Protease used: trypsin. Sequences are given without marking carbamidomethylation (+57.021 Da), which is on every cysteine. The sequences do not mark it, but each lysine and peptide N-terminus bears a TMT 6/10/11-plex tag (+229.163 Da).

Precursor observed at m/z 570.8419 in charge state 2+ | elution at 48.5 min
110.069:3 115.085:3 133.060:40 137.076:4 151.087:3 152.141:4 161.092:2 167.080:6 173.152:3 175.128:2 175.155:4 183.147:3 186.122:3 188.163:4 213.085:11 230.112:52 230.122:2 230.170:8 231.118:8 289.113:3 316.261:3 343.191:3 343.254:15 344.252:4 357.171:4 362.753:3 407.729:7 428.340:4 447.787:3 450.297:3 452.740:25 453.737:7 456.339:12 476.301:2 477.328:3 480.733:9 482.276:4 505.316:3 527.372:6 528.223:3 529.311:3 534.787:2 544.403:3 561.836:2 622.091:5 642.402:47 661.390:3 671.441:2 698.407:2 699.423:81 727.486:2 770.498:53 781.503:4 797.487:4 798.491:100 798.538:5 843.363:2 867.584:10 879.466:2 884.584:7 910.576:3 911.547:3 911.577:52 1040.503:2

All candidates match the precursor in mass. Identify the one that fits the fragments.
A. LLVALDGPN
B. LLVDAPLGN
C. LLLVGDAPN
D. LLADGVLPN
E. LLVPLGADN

D fits best. b and y ions matched in the spectrum: 5 for A, 3 for B, 5 for C, 9 for D and 3 for E.

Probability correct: 0.99
Fragment ions: 133.060 [y1+] | 213.085 [y2-NH3+] | 230.112 [y2+] | 230.170 [tag ion] | 343.254 [b1+] | 428.340 [a2+] | 456.339 [b2+] | 527.372 [b3+] | 561.836 [p-H2O++] | 642.402 [b4+] | 699.423 [b5+] | 770.498 [a6+] | 798.491 [b6+] | 911.577 [b7+]